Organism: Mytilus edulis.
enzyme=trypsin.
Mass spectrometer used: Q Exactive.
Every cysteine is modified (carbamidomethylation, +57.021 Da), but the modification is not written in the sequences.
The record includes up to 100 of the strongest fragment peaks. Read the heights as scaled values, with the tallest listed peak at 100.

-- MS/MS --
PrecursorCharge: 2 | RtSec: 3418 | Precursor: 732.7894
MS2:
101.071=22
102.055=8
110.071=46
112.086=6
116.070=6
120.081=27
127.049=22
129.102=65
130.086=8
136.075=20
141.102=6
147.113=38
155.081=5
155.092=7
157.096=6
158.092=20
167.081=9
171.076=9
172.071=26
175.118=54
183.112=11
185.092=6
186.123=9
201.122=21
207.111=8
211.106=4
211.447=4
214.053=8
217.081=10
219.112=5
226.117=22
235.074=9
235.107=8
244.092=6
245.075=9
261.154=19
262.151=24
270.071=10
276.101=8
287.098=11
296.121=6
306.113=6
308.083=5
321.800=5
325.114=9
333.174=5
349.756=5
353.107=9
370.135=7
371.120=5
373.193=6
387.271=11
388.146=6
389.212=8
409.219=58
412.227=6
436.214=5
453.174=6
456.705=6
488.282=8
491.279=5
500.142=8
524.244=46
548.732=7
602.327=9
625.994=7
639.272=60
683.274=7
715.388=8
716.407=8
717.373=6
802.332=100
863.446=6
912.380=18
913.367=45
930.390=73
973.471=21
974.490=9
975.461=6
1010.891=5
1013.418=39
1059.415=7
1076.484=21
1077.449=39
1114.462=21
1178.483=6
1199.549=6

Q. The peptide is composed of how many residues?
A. 12 residues long.

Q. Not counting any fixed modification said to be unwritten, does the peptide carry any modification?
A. Yes. To report: oxidation on M5.

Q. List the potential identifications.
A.
* GNDTM[+15.9949]QYDDFSR	0.99

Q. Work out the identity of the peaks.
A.
175.118: y1
262.151: y2
409.219: y3
524.244: y4
639.272: y5
802.332: y6
930.390: y7
1178.483: y9
172.071: b2
287.098: b3
388.146: b4
158.092: y1-NH3
912.380: y7-H2O
913.367: y7-NH3
1059.415: y8-H2O
270.071: b3-NH3
370.135: b4-H2O
371.120: b4-NH3
207.111: int(FS-CO)
217.081: int(DT)
235.107: int(FS)
276.101: int(M[+15.9949]Q)
101.071: immonium Q
112.086: immonium R-NH3
120.081: immonium F
136.075: immonium Y

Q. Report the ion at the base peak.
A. m/z 802.332 is identified as y6, representing the last 6 residues (YDDFSR), charge 1+.

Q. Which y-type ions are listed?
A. y1, y2, y3, y4, y5, y6, y7 and y9.

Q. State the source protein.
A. Calcium uptake protein 3, mitochondrial (MEDL_36488, A0A8S3SX08), residues 294 to 305 (shared; other genes: 1).

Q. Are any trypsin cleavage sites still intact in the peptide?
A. Count: 0.